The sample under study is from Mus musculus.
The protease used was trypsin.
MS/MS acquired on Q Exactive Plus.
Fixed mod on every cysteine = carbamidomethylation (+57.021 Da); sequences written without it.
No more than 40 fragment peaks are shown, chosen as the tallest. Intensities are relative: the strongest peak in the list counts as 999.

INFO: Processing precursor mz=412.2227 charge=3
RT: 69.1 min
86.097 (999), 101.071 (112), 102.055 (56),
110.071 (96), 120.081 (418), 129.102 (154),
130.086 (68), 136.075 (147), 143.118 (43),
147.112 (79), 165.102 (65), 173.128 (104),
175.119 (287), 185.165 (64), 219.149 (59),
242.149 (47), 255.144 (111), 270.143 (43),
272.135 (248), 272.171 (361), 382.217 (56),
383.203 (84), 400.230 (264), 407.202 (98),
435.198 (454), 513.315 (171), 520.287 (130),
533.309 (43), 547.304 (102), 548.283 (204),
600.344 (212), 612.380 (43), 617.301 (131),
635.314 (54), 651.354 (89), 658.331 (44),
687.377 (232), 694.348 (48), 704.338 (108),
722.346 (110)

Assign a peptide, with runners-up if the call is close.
{"RDYLSSLQPR": "99%"}

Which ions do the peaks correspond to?
175.119: y1 | 272.171: y2 | 400.230: y3 | 513.315: y4 | 600.344: y5 | 687.377: y6 | 272.135: b2 | 435.198: b3 | 548.283: b4 | 635.314: b5 | 722.346: b6 | 255.144: y2-NH3 | 382.217: y3-H2O | 383.203: y3-NH3 | 617.301: b5-H2O | 704.338: b6-H2O | 407.202: a3 | 520.287: a4 | 694.348: a6 | 242.149: internal-LQ | 86.097: imm L/I | 101.071: imm Q | 136.075: imm Y

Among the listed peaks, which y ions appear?
y1, y2, y3, y4, y5 and y6.

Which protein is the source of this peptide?
THO complex subunit 5 homolog (Thoc5, Q8BKT7), residues 223 to 232.

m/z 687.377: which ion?
The peak at m/z 687.377 comes from y6, that is, the last 6 residues (SSLQPR), charge 1+.

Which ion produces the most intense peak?
The peak at m/z 86.097 is assigned to imm L/I, which represents the immonium ion of leucine or isoleucine.